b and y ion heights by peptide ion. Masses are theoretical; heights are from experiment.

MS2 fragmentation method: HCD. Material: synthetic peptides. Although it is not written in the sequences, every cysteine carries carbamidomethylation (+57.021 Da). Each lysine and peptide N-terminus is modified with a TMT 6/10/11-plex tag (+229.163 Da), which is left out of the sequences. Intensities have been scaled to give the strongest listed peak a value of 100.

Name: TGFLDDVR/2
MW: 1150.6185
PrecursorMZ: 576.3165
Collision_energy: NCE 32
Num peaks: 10
175.119 11 y1
274.187 100 y2
331.218 3 b1
389.214 9 y3
535.308 4 b3
648.392 3 b4
763.419 10 b5
821.415 2 y7
878.446 57 b6
977.514 2 b7

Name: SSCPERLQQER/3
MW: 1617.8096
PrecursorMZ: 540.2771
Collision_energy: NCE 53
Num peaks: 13
175.119 100 y1
304.162 12 y2
317.202 39 b1
404.234 56 b2
432.220 13 y3
473.734 12 b6++
528.283 4 y8++
560.279 18 y4
564.265 58 b3
594.306 4 b8++
651.815 2 y10++
673.363 21 y5
790.360 6 b5

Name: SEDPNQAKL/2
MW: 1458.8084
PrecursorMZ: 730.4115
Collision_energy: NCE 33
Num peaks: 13
317.202 6 b1
446.245 11 b2
489.360 8 y2
560.397 8 y3
561.272 100 b3
664.864 27 b8++
688.456 5 y4
772.367 3 b5
802.498 2 y5
899.551 75 y6
971.463 5 b7
1014.578 6 y7
1143.621 3 y8

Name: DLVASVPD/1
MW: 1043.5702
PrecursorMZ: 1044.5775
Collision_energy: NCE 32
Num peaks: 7
231.098 5 y2
345.197 16 b1
458.281 29 b2
557.350 44 b3
628.387 47 b4
715.419 100 b5
814.487 35 b6

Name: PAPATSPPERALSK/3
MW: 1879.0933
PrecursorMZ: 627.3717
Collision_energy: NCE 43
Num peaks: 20
327.223 8 b1
376.276 67 y1
398.260 100 b2
402.269 20 y5++
463.308 34 y2
515.316 9 y7++
563.843 22 y8++
566.350 25 b4
576.392 20 y3
607.359 10 y9++
617.343 8 b10++
647.429 29 y4
657.883 5 y10++
667.398 19 b5
709.404 5 b12++
741.927 59 y12++
754.430 32 b6
777.446 7 y13++
1126.678 12 y8
1482.848 6 y12

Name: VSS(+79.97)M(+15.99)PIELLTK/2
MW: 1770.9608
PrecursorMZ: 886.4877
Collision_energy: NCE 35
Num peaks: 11
329.239 100 b1
376.276 76 y1
416.271 36 b2
477.323 67 y2
583.269 4 b3
590.407 43 y3
703.492 38 y4
832.534 26 y5
945.618 3 y6
1042.671 64 y7
1189.706 6 y8

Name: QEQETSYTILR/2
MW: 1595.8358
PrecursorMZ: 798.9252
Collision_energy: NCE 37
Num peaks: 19
175.119 100 y1
288.203 13 y2
358.229 54 b1
401.287 8 y3
487.271 45 b2
502.335 9 y4
615.330 32 b3
665.398 9 y5
744.373 41 b4
752.430 13 y6
845.420 31 b5
853.478 34 y7
932.452 42 b6
982.520 17 y8
1095.516 23 b7
1110.579 34 y9
1196.563 36 b8
1239.622 38 y10
1309.647 8 b9

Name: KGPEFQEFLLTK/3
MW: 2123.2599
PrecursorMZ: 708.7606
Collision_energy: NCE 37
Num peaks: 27
294.218 5 b1++
322.728 7 b2++
371.255 2 b3++
376.276 31 y1
435.776 47 b4++
477.323 61 y2
509.310 23 b5++
573.340 50 b6++
587.428 8 b1
590.407 54 y3
637.861 100 b7++
644.450 3 b2
711.395 55 b8++
767.937 23 b9++
824.479 6 b10++
850.560 14 y5
870.545 4 b4
875.003 2 b11++
979.603 8 y6
1017.613 3 b5
1107.661 3 y7
1145.672 2 b6
1254.729 2 y8
1274.714 3 b7
1421.783 2 b8
1534.867 1 b9
1537.846 2 y11

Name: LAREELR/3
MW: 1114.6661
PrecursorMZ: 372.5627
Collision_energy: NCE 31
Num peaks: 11
175.119 100 y1
285.700 12 b3++
288.203 66 y2
343.254 41 b1
350.221 13 b4++
387.217 14 y6++
414.291 21 b2
414.742 78 b5++
417.246 21 y3
471.285 19 b6++
546.288 28 y4

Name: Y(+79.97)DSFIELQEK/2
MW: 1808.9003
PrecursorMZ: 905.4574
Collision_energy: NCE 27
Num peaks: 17
376.276 91 y1
473.200 19 b1
505.318 38 y2
588.227 100 b2
633.377 38 y3
675.259 13 b3
746.461 47 y4
822.327 16 b4
875.504 50 y5
935.411 25 b5
988.588 14 y6
1064.454 35 b6
1177.538 22 b7
1222.688 43 y8
1305.597 11 b8
1337.715 10 y9
1434.639 15 b9

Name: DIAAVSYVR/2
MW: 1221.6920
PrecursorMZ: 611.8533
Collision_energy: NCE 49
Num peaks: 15
175.119 75 y1
274.187 9 y2
312.179 1 y5++
345.197 100 b1
437.251 4 y3
458.281 37 b2
524.283 4 y4
529.318 61 b3
600.355 58 b4
623.351 1 y5
694.388 2 y6
699.424 11 b5
765.425 3 y7
786.456 5 b6
878.509 6 y8

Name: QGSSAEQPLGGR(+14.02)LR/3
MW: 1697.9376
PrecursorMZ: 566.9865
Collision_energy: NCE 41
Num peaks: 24
175.119 46 y1
258.174 1 y4++
286.685 5 y5++
288.203 12 y2
343.227 2 y6++
358.229 32 b1
391.753 47 y7++
415.250 16 b2
455.783 15 y8++
502.282 32 b3
515.341 3 y4
520.304 6 y9++
555.823 3 y10++
589.314 90 b4
642.855 2 y12++
660.351 100 b5
671.365 14 y13++
685.447 11 y6
706.378 4 b12++
782.500 40 y7
789.394 84 b6
910.558 4 y8
917.453 23 b7
1341.723 2 y13

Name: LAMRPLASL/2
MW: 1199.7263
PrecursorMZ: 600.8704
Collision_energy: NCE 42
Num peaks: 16
132.102 20 y1
219.134 32 y2
290.171 5 y3
343.254 100 b1
351.220 30 b4++
399.747 5 b5++
414.291 84 b2
456.289 11 b6++
491.807 7 b7++
500.308 27 y5
535.323 19 b8++
545.332 96 b3
656.409 23 y6
701.433 5 b4
787.449 7 y7
858.487 34 y8

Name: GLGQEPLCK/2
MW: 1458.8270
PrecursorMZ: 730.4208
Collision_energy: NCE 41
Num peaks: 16
287.192 61 b1
376.276 37 y1
400.276 31 b2
457.297 38 b3
536.306 50 y2
585.356 67 b4
649.390 13 y3
714.398 65 b5
746.443 100 y4
811.451 13 b6
875.486 13 y5
924.535 10 b7
1003.544 2 y6
1060.566 10 y7
1084.566 5 b8
1173.650 3 y8